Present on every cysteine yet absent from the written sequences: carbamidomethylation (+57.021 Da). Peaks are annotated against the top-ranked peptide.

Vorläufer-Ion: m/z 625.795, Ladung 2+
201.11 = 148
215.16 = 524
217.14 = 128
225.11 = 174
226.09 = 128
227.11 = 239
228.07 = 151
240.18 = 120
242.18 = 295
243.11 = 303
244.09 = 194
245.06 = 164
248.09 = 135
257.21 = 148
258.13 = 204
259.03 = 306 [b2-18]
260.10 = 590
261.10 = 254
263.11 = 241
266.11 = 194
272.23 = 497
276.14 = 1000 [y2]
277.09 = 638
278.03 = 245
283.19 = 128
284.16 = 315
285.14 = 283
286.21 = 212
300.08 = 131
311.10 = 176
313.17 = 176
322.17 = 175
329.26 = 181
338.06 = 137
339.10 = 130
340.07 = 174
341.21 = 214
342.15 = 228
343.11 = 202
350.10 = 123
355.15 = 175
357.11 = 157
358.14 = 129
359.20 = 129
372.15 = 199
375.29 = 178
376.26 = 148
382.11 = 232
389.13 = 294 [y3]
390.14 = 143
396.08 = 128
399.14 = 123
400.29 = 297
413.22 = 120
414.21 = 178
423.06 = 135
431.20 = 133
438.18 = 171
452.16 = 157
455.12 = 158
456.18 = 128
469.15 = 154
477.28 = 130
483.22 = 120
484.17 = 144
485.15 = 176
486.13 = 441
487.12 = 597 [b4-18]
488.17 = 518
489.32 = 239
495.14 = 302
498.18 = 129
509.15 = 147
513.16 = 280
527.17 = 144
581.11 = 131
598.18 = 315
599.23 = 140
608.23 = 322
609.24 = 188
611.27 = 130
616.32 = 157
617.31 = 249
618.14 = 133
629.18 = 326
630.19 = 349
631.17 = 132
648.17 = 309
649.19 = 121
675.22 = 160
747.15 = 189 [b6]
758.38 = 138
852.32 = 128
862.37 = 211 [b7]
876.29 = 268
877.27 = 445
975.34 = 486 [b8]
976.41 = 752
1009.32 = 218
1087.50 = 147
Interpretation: M(+15.99)EVELEDIEK [fairly confident]
Backbone bonds with an ion: 3 of 9
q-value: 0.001
Protein: PD-(D/E)XK nuclease-like domain-containing protein (J5227_02825, A0A8I1WEF7)
Location: 195-204
Organism: Bacillus subtilis

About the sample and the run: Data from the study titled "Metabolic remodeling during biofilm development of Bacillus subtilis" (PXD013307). Sample species: Bacillus subtilis subsp. subtilis NCIB 3610 = ATCC 6051 = DSM 10. Peptides were generated by digestion with trypsin. Fragmentation method: HCD. Fragment tolerance: 0.5 m/z.